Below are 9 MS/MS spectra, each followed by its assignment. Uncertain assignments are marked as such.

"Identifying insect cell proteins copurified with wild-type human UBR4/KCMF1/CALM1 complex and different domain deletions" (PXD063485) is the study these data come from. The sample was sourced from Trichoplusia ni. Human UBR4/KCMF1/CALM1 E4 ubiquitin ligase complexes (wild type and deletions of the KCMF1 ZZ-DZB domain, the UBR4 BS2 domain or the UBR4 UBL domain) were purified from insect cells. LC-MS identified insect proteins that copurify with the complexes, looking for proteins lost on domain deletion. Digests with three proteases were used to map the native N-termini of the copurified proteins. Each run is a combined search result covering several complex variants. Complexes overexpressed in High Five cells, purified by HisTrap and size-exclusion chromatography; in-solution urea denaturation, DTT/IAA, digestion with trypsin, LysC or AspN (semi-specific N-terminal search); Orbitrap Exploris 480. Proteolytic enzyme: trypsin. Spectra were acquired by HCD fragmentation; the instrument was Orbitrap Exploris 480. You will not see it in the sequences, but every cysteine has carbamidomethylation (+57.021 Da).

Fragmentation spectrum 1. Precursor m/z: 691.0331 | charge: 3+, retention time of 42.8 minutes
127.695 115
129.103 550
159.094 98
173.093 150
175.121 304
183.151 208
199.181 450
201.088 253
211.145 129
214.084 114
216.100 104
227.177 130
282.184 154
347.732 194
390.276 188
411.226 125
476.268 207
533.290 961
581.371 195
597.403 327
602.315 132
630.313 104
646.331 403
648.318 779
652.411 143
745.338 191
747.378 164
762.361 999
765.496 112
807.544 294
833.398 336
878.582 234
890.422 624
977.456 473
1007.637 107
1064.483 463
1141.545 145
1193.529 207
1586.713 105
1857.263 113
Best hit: IIKLEPIAESSGANN[Deamidated]GAMVR
ID confidence: firm
Also possible: none in contention
Formula: C88H151N25O30S; Theoretical neutral mass: 2070.0779 Da; Intensity explained: 76%; Cleavages seen: 14 of 19
Labelled peaks: 175.121 is y(1)+, 476.268 is y(4)+, 533.290 is y(5)+, 648.318 is y(6)+, 762.361 is y(7)+, 833.398 is y(8)+, 890.422 is y(9)+, 977.456 is y(10)+, 1064.483 is y(11)+, 1193.529 is y(12)+, 227.177 is b(2)+, 597.403 is b(5)+, 347.732 is b(6)++, 807.544 is b(7)+, 878.582 is b(8)+, 745.338 is y(7)-NH3+, 1586.713 is y(16)-NH3+, 199.181 is a(2)+, 173.093 is internal-AE-CO, 183.151 is internal-PI-CO, 201.088 is internal-AE, 211.145 is internal-PI, 216.100 is internal-SGA, 282.184 is internal-PIA, 411.226 is internal-EPIA

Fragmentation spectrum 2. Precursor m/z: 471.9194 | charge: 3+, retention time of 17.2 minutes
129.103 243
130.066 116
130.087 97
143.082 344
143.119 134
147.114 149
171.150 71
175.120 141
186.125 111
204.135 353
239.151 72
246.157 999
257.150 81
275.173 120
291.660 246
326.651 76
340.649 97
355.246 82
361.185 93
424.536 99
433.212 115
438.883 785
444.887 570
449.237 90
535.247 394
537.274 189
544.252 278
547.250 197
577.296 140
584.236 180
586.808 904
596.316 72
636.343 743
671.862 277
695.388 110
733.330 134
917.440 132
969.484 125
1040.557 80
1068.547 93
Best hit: AAVVRPQDGASSAGK
ID confidence: firm
Also possible: none in contention
Formula: C58H100N20O21; Theoretical neutral mass: 1412.7372 Da; Intensity explained: 43%; Cleavages seen: 10 of 14
Labelled peaks: 147.114 is y(1)+, 204.135 is y(2)+, 275.173 is y(3)+, 449.237 is y(5)+, 577.296 is y(7)+, 917.440 is y(10)+, 537.274 is y(11)++, 586.808 is y(12)++, 636.343 is y(13)++, 671.862 is y(14)++, 143.082 is b(2)+, 129.103 is y(1)-H2O+, 130.087 is y(1)-NH3+, 186.125 is y(2)-H2O+, 355.246 is internal-VVR

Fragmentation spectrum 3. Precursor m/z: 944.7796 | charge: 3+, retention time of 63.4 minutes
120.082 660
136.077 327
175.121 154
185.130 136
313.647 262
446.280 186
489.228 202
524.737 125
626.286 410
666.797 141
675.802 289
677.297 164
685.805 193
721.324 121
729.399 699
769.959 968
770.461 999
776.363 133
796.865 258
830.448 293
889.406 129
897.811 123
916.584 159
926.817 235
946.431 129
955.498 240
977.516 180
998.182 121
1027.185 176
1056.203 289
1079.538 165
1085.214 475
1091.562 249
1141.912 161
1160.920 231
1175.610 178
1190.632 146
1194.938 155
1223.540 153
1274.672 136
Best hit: AYHAGFNQGYNFAEAVNFTPADWLK via the M+1 peak
ID confidence: good
Also possible: none in contention
Formula: C133H179N33O37; Theoretical neutral mass: 2830.3140 Da; Intensity explained: 34%; Cleavages seen: 11 of 24
Labelled peaks: 446.280 is y(3)+, 729.399 is y(6)+, 830.448 is y(7)+, 977.516 is y(8)+, 1091.562 is y(9)+, 1190.632 is y(10)+, 889.406 is b(8)+, 946.431 is b(9)+, 1223.540 is b(11)+, 685.805 is b(12)++, 721.324 is b(13)++, 677.297 is b(12)-NH3++, 120.082 is imm F, 136.077 is imm Y

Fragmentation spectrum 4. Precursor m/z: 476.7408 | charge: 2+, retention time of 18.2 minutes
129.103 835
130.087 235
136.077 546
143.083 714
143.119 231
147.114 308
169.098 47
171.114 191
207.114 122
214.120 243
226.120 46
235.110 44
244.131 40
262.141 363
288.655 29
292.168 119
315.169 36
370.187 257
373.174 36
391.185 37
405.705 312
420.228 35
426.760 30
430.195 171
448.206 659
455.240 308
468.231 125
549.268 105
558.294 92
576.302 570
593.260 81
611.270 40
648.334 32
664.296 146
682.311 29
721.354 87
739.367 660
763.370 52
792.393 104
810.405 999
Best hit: [Carbamyl]-VAYKGEDK
ID confidence: good
Also possible: none in contention
Formula: C41H65N11O15; Theoretical neutral mass: 951.4662 Da; Intensity explained: 85%; Cleavages seen: 7 of 7
Labelled peaks: 147.114 is y(1)+, 262.141 is y(2)+, 391.185 is y(3)+, 448.206 is y(4)+, 576.302 is y(5)+, 288.655 is y(5)++, 739.367 is y(6)+, 370.187 is y(6)++, 810.405 is y(7)+, 405.705 is y(7)++, 143.083 is b(1)+, 214.120 is b(2)+, 129.103 is y(1)-H2O+, 130.087 is y(1)-NH3+, 244.131 is y(2)-H2O+, 373.174 is y(3)-H2O+, 430.195 is y(4)-H2O+, 558.294 is y(5)-H2O+, 721.354 is y(6)-H2O+, 792.393 is y(7)-H2O+, 468.231 is precursor-NH3++, 207.114 is internal-AY-CO, 235.110 is internal-AY, 292.168 is internal-YK, 315.169 is internal-KGE, 420.228 is internal-AYKG, 136.077 is imm Y

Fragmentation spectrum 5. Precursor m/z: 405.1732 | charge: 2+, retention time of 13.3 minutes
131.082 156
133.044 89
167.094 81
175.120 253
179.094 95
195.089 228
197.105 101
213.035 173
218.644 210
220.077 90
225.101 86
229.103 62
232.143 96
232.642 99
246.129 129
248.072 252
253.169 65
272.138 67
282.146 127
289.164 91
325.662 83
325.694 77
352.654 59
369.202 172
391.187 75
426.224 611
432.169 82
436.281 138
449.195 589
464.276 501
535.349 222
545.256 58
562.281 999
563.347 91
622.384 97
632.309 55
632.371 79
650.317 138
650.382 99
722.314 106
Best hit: SCGLCGR
ID confidence: fair
Also possible: SCLGCGR [speculative]
The order of two neighbouring residues is in doubt.
Labelled peaks, assuming the first: 175.120 is y(1)+, 232.143 is y(2)+, 562.281 is y(5)+, 722.314 is y(6)+, 248.072 is b(2)+, 545.256 is y(5)-NH3+, 220.077 is a(2)+, 133.044 is imm C(cam)

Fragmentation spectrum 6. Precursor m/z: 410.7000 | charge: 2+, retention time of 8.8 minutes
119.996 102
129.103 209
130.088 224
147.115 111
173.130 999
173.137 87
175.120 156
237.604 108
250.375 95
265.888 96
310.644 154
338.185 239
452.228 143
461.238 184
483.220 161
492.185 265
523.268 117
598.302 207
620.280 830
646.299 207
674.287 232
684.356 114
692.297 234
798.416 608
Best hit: SIHNAEK + a sodium ion in place of a proton (+21.982 Da) (site open)
ID confidence: good
Also possible: none in contention
Labelled peaks: 147.115 is y(1)+, 483.220 is y(4)+, 620.280 is y(5)+, 310.644 is y(5)++, 338.185 is b(3)+, 452.228 is b(4)+, 523.268 is b(5)+, 674.287 is b(6)+, 129.103 is y(1)-H2O+, 130.088 is y(1)-NH3+, 173.130 is a(2)+, 646.299 is a(6)+

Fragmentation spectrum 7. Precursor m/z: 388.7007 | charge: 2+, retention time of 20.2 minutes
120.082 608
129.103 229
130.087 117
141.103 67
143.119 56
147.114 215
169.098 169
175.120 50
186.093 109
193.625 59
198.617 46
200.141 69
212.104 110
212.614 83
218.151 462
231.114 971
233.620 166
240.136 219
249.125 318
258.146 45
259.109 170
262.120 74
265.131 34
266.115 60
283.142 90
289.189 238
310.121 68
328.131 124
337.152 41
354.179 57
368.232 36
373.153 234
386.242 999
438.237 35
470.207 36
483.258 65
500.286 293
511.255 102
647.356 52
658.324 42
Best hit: EFNPAAK
ID confidence: firm
Also possible: none in contention
Formula: C35H53N9O11; Theoretical neutral mass: 775.3865 Da; Intensity explained: 71%; Cleavages seen: 6 of 6
Labelled peaks: 147.114 is y(1)+, 218.151 is y(2)+, 289.189 is y(3)+, 386.242 is y(4)+, 193.625 is y(4)++, 500.286 is y(5)+, 647.356 is y(6)+, 129.103 is y(1)-H2O+, 130.087 is y(1)-NH3+, 200.141 is y(2)-H2O+, 368.232 is y(4)-H2O+, 483.258 is y(5)-NH3+, 259.109 is b(2)-H2O+, 373.153 is b(3)-H2O+, 470.207 is b(4)-H2O+, 249.125 is a(2)+, 141.103 is internal-PA-CO, 169.098 is internal-PA, 212.104 is internal-NP, 240.136 is internal-PAA, 262.120 is internal-FN, 283.142 is internal-NPA, 354.179 is internal-NPAA, 120.082 is imm F

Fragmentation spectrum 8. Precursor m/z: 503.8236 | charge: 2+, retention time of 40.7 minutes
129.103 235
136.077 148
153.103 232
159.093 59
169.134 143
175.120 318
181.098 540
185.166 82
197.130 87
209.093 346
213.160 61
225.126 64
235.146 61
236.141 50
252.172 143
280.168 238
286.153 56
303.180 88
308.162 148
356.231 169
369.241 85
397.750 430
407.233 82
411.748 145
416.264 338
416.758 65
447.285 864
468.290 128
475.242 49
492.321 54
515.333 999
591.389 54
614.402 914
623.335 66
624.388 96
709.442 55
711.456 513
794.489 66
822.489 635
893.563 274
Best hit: LVT[Dehydrated]PVVLQR
ID confidence: good
Also possible: none in contention
Formula: C47H83N13O11; Theoretical neutral mass: 1005.6335 Da; Intensity explained: 71%; Cleavages seen: 8 of 8
Labelled peaks: 175.120 is y(1)+, 303.180 is y(2)+, 416.264 is y(3)+, 515.333 is y(4)+, 614.402 is y(5)+, 711.456 is y(6)+, 356.231 is y(6)++, 794.489 is y(7)+, 397.750 is y(7)++, 893.563 is y(8)+, 447.285 is y(8)++, 213.160 is b(2)+, 492.321 is b(5)+, 591.389 is b(6)+, 286.153 is y(2)-NH3+, 185.166 is a(2)+, 153.103 is internal-T[Dehydrated]P-CO, 169.134 is internal-PV-CO, 181.098 is internal-T[Dehydrated]P, 197.130 is internal-PV, 280.168 is internal-VT[Dehydrated]P

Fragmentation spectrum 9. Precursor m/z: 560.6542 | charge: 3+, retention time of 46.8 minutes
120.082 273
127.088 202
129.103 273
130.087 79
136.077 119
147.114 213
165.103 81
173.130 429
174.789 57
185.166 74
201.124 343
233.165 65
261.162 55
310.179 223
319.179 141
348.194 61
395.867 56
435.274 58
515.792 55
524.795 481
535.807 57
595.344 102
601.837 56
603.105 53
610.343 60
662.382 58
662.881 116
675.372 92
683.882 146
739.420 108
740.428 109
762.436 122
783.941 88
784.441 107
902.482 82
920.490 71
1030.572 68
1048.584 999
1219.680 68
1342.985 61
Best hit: ISIFK[Carbamyl]PGLRDTVYK
ID confidence: good
Also possible: none in contention
Formula: C78H126N20O21; Theoretical neutral mass: 1678.9406 Da; Intensity explained: 77%; Cleavages seen: 7 of 13
Labelled peaks: 147.114 is y(1)+, 310.179 is y(2)+, 1048.584 is y(9)+, 524.795 is y(9)++, 1219.680 is y(10)+, 610.343 is y(10)++, 683.882 is y(11)++, 740.428 is y(12)++, 783.941 is y(13)++, 201.124 is b(2)+, 129.103 is y(1)-H2O+, 130.087 is y(1)-NH3+, 1030.572 is y(9)-H2O+, 515.792 is y(9)-H2O++, 601.837 is y(10)-NH3++, 675.372 is y(11)-NH3++, 173.130 is a(2)+, 233.165 is internal-IF-CO, 261.162 is internal-IF, 319.179 is internal-FK[Carbamyl], 348.194 is internal-SIF, 120.082 is imm F, 136.077 is imm Y, 784.441 is y(13)++ isotope